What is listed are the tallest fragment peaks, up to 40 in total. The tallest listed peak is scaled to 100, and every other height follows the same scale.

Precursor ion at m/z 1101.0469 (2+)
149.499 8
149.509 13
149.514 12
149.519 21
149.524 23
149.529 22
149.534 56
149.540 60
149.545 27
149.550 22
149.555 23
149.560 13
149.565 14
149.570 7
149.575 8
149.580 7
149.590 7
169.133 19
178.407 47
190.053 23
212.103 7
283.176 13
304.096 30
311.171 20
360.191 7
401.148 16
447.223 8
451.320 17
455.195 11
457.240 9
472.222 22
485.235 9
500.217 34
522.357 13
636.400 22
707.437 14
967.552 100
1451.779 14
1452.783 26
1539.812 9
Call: (ac)-M(ox)NPVYSPGSSGVPYANAK(tmtpro)
Certainty: very strong
Modifications: acetylation on the N-terminus, oxidation on M1 and a TMTpro tag on K18 | Calculated monoisotopic mass: 2200.0795 Da | Error: -0.1 ppm | Share of listed intensity explained: 42% | Bonds covered: 10 of 17 | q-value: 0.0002 | Protein match: Myelin-associated neurite-outgrowth inhibitor (FAM168B, A1KXE4) | Position in protein: 1-18 | Taxon: Homo sapiens | Stretches of unproven order: Y5-S6, P7-V12, P13-Y14
Labelled peaks:
b1	190.053
b2	304.096
internal NPV	311.171
internal PVY	360.191
b3	401.148
internal PVYS	447.223
y1	451.320
a4	472.222
internal PGSSGV	485.235
b4	500.217
y2	522.357
y3	636.400
y4	707.437
y6	967.552
y12	1451.779

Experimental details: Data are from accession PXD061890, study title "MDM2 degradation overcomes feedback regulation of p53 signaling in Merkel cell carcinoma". The sample originates from Homo sapiens. Cleavage enzyme: trypsin. The instrument was Orbitrap Fusion Lumos, and the fragmentation method was HCD.